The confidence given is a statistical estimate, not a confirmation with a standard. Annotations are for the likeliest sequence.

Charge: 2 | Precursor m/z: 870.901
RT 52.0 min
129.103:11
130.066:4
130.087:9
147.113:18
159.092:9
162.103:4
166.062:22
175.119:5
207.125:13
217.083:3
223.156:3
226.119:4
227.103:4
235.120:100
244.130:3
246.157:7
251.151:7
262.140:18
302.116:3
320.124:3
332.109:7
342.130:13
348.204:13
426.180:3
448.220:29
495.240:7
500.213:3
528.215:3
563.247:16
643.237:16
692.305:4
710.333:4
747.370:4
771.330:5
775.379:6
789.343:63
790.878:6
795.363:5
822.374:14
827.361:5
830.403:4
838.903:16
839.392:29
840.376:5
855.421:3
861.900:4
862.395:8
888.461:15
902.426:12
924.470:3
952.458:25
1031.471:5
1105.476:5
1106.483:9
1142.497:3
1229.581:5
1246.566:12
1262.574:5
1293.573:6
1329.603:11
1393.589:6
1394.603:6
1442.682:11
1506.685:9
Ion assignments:
- 129.103: y1-H2O
- 130.087: y1-NH3
- 147.113: y1
- 159.092: immonium W
- 207.125: a2
- 223.156: int. HL-CO
- 227.103: int. PE
- 235.120: b2
- 244.130: y2-H2O
- 251.151: int. HL
- 262.140: y2
- 302.116: int. DW
- 342.130: int. PED
- 348.204: b3
- 448.220: y3
- 495.240: b4
- 563.247: y4
- 643.237: int. PEDWD
- 710.333: b6
- 771.330: y6-H2O
- 775.379: b7-CH4SO
- 789.343: y6
- 822.374: y13 2+
- 838.903: precursor-CH4SO 2+
- 861.900: precursor-H2O 2+
- 862.395: precursor-NH3 2+
- 888.461: b8-CH4SO
- 902.426: y7
- 952.458: b8
- 1031.471: y8
- 1142.497: y9-NH3
- 1229.581: b11-CH4SO
- 1246.566: y10
- 1293.573: b11
- 1329.603: y11-CH4SO
- 1393.589: y11
- 1394.603: y11 isotope
- 1442.682: y12-CH4SO
- 1506.685: y12
Possible sequences:
1) PHLM(ox)SQELPEDWDK (0.99)
Molecular formula: C76H113N19O26S
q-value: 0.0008

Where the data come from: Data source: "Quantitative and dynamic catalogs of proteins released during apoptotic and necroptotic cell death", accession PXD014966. Source organism: Homo sapiens. Sample conditions: time: 3 h; method: label-free. Protease for the digest: trypsin. Method used for fragmentation: HCD.